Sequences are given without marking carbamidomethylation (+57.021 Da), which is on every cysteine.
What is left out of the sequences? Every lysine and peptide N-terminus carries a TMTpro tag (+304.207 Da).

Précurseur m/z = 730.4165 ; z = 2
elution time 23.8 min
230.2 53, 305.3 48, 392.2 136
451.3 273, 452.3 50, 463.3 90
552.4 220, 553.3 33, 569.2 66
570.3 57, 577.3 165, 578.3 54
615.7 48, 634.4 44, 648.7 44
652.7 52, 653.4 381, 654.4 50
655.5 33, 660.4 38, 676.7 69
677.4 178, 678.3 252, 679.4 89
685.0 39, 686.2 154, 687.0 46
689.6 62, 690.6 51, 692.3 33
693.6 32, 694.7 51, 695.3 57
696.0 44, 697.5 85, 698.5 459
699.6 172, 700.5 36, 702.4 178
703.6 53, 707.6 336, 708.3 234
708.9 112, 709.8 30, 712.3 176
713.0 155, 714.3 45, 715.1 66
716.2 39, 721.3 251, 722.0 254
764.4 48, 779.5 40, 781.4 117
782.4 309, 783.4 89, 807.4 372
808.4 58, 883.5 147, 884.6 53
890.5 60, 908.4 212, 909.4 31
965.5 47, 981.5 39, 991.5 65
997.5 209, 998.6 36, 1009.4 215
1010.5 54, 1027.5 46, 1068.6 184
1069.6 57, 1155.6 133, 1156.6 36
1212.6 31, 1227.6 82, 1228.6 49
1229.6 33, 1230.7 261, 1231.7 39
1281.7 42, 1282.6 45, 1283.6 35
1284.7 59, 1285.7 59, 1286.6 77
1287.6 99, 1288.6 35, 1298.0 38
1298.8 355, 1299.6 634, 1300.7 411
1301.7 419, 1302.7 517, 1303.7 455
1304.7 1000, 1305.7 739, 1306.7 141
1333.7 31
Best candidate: SANTETTK (confident)
Mods: only the fixed ones
Formula: C49[13C]14H108N12[15N]4O22
Calculated monoisotopic mass: 1458.8175 Da
Bonds covered: 7 of 7
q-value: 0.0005
From protein: Non-selective voltage-gated ion channel VDAC1 (VDAC1, P21796)
Taxon: Homo sapiens
Neutral mass: 1458.818 Da
Specificity: one end was not made by the enzyme
Peak annotations:
ion	m/z
b1	392.2
y1	451.3
y1 isotope	452.3
b2	463.3
y2	552.4
y2 isotope	553.3
b3	577.3
b3 isotope	578.3
y3	653.4
y3 isotope	654.4
b4-H2O	660.4
b4	678.3
b4 isotope	679.4
precursor-H2O++	721.3
y4-H2O	764.4
y4	782.4
y4 isotope	783.4
b5	807.4
b5 isotope	808.4
y5	883.5
y5 isotope	884.6
b6-H2O	890.5
b6	908.4
b6 isotope	909.4
a7	981.5
b7-H2O	991.5
y6	997.5
y6 isotope	998.6
b7	1009.4
b7 isotope	1010.5
y7	1068.6
y7 isotope	1069.6

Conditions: Sample species: Homo sapiens. The digest was prepared with trypsin. Recorded with CID fragmentation (instrument: Orbitrap Eclipse). Fragment m/z values are accurate only to about 0.5.